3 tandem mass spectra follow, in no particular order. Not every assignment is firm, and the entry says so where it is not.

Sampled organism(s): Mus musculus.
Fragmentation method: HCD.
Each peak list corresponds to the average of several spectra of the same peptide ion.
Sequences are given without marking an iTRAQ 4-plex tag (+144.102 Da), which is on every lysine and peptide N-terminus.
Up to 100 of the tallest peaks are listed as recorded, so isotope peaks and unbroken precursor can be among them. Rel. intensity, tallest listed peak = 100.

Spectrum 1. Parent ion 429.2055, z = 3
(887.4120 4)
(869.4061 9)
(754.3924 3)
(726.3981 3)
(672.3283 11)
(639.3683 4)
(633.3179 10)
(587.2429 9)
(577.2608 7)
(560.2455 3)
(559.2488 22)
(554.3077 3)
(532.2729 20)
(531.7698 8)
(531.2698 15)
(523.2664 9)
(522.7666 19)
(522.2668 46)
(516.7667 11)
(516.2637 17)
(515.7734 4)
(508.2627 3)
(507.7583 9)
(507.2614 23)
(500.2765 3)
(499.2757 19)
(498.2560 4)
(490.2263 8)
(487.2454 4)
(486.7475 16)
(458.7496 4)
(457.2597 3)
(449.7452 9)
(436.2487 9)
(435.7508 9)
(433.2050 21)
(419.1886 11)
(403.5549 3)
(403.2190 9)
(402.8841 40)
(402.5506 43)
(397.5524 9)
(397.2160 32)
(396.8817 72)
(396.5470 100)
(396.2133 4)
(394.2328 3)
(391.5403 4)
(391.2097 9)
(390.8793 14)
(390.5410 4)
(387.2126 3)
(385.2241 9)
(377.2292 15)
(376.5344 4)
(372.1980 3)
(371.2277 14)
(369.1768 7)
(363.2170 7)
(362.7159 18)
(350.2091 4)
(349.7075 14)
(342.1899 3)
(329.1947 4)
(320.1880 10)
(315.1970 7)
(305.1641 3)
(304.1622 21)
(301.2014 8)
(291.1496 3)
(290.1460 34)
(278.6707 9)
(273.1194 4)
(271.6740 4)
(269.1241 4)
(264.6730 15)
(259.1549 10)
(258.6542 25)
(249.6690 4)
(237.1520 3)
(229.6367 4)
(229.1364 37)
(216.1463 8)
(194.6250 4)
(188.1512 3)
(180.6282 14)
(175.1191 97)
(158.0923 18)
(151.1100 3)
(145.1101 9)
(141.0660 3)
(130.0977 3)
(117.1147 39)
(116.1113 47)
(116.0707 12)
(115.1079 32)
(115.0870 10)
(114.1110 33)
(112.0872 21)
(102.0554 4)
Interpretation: AGSRLS(ph)AEDR, probability 99%
Formula: C45[13C]3H85N17[15N]O21P
Order not shown by the fragments: G2-R4
Assignments: 396.5470: precursor-H3PO4+++ | 175.1191: y1 | 396.8817: precursor-H3PO4+++ isotope | 116.1113: reporter ion | 117.1147: reporter ion | 290.1460: y2 | 114.1110: reporter ion | 397.2160: precursor-H3PO4+++ 2nd isotope | 115.1079: reporter ion | 258.6542: b4++ | 507.2614: b9-H3PO4++ | 559.2488: y5-H3PO4 | 112.0872: immonium R-NH3 | 499.2757: b4-NH3 | 158.0923: y1-NH3 | 486.7475: y9-H3PO4++ | 349.7075: b6-H3PO4++ | 419.1886: y3 | 672.3283: y6-H3PO4 | 259.1549: b4++ isotope | 449.7452: b8-H3PO4++ | 507.7583: b9-H3PO4++ isotope | 385.2241: b7-H3PO4++ | 397.5524: precursor-H3PO4+++ 3rd isotope | 145.1101: cleaved tag | 490.2263: y4 | 216.1463: b1 | 315.1970: b5++ | 273.1194: y2-NH3 | 102.0554: immonium E | 487.2454: y9-H3PO4++ isotope | 350.2091: b6-H3PO4++ isotope | 188.1512: a1 | 560.2455: y5-H3PO4 isotope | 291.1496: y2 isotope | 342.1899: b3-H2O | 500.2765: b4-NH3 isotope | 508.2627: b9-H3PO4++ 2nd isotope

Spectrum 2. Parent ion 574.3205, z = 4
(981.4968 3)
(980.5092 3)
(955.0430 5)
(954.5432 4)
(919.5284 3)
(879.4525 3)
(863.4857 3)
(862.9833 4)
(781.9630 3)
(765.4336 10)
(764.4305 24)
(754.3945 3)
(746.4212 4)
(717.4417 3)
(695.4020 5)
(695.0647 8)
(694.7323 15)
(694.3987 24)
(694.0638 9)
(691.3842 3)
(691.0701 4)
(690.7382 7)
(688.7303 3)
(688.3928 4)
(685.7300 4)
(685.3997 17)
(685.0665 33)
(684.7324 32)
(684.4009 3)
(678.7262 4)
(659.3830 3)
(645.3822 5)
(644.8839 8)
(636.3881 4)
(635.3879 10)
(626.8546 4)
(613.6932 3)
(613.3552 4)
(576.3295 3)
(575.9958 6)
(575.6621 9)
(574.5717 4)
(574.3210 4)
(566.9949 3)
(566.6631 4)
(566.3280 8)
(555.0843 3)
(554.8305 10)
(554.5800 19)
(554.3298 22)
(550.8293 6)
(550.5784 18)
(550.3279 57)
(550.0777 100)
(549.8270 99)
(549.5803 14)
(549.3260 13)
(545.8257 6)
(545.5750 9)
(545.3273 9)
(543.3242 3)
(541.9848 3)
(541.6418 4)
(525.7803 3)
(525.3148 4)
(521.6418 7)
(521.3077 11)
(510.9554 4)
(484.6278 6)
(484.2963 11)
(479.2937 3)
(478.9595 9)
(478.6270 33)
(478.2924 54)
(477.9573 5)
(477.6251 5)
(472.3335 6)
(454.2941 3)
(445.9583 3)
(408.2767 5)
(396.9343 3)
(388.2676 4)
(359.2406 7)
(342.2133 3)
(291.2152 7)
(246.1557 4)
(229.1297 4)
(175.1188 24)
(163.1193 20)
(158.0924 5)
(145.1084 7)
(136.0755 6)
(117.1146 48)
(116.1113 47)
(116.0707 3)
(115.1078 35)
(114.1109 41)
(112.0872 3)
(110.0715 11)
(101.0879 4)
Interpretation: KKGS(ph)EKTDEYLLAR, probability 99%
Formula: C87[13C]12H169N24[15N]4O31P
Order not shown by the fragments: K1-S4
Assignments: 550.0777: precursor-H3PO4++++ isotope | 549.8270: precursor-H3PO4++++ | 550.3279: precursor-H3PO4++++ 2nd isotope | 117.1146: reporter ion | 116.1113: reporter ion | 114.1109: reporter ion | 115.1078: reporter ion | 764.4305: y6 | 175.1188: y1 | 550.5784: precursor-H3PO4++++ 3rd isotope | 635.3879: y5 | 765.4336: precursor+++ | 359.2406: y3 | 145.1084: cleaved tag | 136.0755: immonium Y | 472.3335: y4 | 158.0924: y1-NH3 | 408.2767: b4-H3PO4++ | 574.5717: precursor++++ isotope | 510.9554: b8+++ | 574.3210: precursor++++ | 746.4212: y6-H2O | 862.9833: b10-H3PO4++ | 626.8546: y9++ | 636.3881: y5 isotope | 246.1557: y2 | 229.1297: y2-NH3 | 879.4525: y7 | 980.5092: y8 | 691.3842: y10++ | 863.4857: b10-H3PO4++ isotope | 342.2133: y3-NH3 | 754.3945: y12-H3PO4++ | 112.0872: immonium R-NH3 | 919.5284: b11-H3PO4++ | 981.4968: y8 isotope

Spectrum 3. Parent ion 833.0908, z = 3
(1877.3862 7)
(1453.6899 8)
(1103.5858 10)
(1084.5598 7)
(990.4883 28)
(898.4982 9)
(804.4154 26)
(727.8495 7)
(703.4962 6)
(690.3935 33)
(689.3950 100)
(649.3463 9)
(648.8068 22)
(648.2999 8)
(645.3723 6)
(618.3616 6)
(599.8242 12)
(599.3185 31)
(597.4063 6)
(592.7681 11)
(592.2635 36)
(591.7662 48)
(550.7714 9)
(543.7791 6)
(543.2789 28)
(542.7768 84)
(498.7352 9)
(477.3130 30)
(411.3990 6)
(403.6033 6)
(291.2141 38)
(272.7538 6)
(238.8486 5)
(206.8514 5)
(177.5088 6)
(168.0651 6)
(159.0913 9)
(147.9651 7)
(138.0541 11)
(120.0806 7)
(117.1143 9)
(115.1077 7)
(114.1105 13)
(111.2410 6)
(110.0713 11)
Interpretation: GRISVGS(ph)DADLVIWDPDSVK, probability 55% or GRIS(ph)VGSDADLVIWDPDSVK, probability 35%
Assignments for the first candidate: 689.3950: y5 | 542.7768: b10-H3PO4++ | 591.7662: b10++ | 291.2141: y1 | 592.2635: b10++ isotope | 690.3935: y5 isotope | 599.3185: b11-H3PO4++ | 477.3130: y3 | 990.4883: y7 | 543.2789: b10-H3PO4++ isotope | 804.4154: y6 | 114.1105: reporter ion | 599.8242: b11-H3PO4++ isotope | 592.7681: b10++ 2nd isotope | 1103.5858: y8 | 159.0913: immonium W | 498.7352: b8++ | 117.1143: reporter ion | 898.4982: b8-H3PO4 | 648.2999: b11++ | 1084.5598: b10-H3PO4 | 115.1077: reporter ion | 543.7791: b10-H3PO4++ 2nd isotope